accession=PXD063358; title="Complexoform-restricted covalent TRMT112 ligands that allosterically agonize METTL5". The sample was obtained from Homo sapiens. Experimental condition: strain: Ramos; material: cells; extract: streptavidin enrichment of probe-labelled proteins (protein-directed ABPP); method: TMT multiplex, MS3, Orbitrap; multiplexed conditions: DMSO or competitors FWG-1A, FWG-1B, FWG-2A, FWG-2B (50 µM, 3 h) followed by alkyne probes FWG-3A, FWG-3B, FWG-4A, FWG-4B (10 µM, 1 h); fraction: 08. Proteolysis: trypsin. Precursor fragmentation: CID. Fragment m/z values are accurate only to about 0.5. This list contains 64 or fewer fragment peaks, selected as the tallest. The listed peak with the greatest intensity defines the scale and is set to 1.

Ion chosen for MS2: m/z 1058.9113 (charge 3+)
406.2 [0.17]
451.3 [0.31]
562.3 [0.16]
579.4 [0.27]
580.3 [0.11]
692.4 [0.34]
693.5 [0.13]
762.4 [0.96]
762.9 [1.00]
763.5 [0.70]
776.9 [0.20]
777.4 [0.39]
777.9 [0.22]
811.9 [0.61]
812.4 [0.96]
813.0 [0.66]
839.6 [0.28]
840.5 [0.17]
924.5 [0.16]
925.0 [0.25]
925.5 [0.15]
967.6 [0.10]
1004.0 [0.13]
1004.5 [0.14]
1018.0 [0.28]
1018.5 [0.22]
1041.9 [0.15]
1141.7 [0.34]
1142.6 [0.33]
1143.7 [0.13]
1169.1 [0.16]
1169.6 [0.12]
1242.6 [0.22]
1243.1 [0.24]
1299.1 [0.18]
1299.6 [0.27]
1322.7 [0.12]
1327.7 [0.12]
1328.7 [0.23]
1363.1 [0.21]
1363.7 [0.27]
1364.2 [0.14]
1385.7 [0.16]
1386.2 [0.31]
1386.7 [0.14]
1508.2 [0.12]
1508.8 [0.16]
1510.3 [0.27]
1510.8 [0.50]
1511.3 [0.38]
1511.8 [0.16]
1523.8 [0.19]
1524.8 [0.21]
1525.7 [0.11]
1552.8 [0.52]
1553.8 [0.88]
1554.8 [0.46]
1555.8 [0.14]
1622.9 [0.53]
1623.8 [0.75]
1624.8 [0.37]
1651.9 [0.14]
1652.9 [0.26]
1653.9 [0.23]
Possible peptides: {"[+304.2071]-TPQK[+304.2071]EESDVPQWSSQFLQK[+304.2071]": 0.99}
Modified residues: a TMTpro tag on the N-terminus, a TMTpro tag on K4 and a TMTpro tag on K19; Monoisotopic mass: 3173.7179 Da; Precursor mass error: -1.8 ppm; Share of listed intensity explained: 40%; Cleavages seen: 10 of 18; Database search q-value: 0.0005; From protein: Abasic site processing protein HMCES (HMCES, Q96FZ2); Position in protein: 303-321; Organism: Homo sapiens; Residues whose order the peaks leave open: P2-D8, P10-Q11
Explained peaks: 406.2 -> b1, 451.3 -> y1, 562.3 -> y2-NH3, 579.4 -> y2, 580.3 -> y2 iso1, 692.4 -> y3, 693.5 -> y3 iso1, 762.9 -> b8^2+, 777.4 -> y10^2+, 812.4 -> b9^2+, 839.6 -> y4, 840.5 -> y4 iso1, 925.0 -> b11^2+, 967.6 -> y5, 1018.0 -> b12^2+, 1141.7 -> y7, 1242.6 -> b16^2+, 1299.1 -> b17^2+, 1327.7 -> y8, 1363.1 -> b18^2+, 1385.7 -> y18^2+, 1523.8 -> b8, 1524.8 -> b8 iso1, 1552.8 -> y10, 1622.9 -> b9, 1651.9 -> y11